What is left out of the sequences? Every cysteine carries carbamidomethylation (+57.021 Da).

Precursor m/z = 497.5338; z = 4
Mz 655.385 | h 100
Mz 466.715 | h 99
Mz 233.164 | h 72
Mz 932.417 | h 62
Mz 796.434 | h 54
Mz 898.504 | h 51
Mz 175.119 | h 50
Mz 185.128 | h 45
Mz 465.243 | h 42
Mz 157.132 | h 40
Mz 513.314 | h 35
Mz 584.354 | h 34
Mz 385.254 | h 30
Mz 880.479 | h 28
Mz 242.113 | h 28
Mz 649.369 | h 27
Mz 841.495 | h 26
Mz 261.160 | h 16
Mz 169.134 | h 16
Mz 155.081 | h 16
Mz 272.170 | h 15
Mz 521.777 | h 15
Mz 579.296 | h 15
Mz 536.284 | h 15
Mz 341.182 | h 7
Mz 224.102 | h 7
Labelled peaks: {"y_1": 175.119, "y_2": 272.170, "y_3": 385.254, "y_4": 513.314, "y_5": 584.354, "y_6": 655.385, "y_8": 841.495, "y_9": 898.504, "b_5": 536.284, "b_6": 649.369, "b_7": 796.434, "internal PG": 155.081, "internal PGS-H2O": 224.102, "internal LF-CO": 233.164, "internal PGS": 242.113, "internal LF": 261.160, "internal VPGS": 341.182, "internal DHLV": 465.243}
Putative peptide: ADHLVLFPVPGSVAAQLPR
Certainty: 0.99
Theoretical neutral mass: 1986.1051 Da
Matched intensity: 66%
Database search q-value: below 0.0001
Protein match: ABC transporter, ATP-binding protein (PP_1078, Q88NX5)
Location: 339-357
Taxon: Pseudomonas putida
Measured neutral mass: 1986.106 Da
Order taken from the database: A1-V5, P8-P10, S12-V13

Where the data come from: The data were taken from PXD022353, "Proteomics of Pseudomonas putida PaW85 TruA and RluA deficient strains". The sample analysed here came from Pseudomonas putida KT2440. The study asks how loss of the tRNA pseudouridine synthases TruA or RluA changes the proteome of Pseudomonas putida, in relation to an elevated mutation frequency. Wild-type, truA deletion and rluA deletion strains were grown in three independent cultures each to mid-log phase and compared by label-free whole-cell proteomics. Experimental condition: strain: PaW85 (KT2440 isogenic); material: whole cells; genotype: wild type; medium: M9 glucose + casamino acids; time: mid-log phase. The protease used was trypsin. Mass spectrometer: LTQ Orbitrap XL.